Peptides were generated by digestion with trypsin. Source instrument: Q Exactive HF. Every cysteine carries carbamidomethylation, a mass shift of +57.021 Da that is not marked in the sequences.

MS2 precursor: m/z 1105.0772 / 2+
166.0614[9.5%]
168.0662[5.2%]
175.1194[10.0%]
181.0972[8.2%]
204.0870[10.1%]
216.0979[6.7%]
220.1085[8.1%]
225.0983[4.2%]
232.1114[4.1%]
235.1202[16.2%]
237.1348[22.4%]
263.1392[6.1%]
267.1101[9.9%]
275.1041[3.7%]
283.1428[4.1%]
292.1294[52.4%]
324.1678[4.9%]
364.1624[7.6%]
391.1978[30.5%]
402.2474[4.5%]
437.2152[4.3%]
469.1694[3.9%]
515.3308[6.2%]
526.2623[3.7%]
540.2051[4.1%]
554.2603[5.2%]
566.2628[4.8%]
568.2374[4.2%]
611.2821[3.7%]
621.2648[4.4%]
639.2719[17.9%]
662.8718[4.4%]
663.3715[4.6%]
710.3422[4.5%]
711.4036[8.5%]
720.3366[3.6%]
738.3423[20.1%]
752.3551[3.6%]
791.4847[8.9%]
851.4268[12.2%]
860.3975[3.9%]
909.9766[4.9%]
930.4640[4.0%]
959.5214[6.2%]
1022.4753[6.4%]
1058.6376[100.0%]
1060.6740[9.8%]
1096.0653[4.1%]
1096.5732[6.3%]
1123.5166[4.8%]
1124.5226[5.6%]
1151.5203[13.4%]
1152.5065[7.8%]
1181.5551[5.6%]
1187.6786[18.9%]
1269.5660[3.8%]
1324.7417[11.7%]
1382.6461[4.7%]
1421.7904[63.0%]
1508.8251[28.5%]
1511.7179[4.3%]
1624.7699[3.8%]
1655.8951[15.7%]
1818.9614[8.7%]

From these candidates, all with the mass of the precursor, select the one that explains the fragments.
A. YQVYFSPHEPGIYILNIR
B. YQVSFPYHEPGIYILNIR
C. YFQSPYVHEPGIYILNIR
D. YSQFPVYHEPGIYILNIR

YQVYFSPHEPGIYILNIR, option A.

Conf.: 0.99
Assignments:
mz,ion
175.1194,y1
402.2474,y3
515.3308,y4
791.4847,y6
1058.6376,y9
1187.6786,y10
1324.7417,y11
662.8718,y11^2+
1421.7904,y12
711.4036,y12^2+
1508.8251,y13
1655.8951,y14
1818.9614,y15
909.9766,y15^2+
959.5214,y16^2+
292.1294,b2
391.1978,b3
554.2603,b4
1022.4753,b8
1151.5203,b9
275.1041,b2-NH3
1123.5166,a9
1096.0653,prec-H2O^2+
1096.5732,prec-NH3^2+
235.1202,int(PH)
263.1392,int(VY)
267.1101,int(HE)
364.1624,int(PHE)
663.3715,y11^2+ M+1
1124.5226,a9 M+1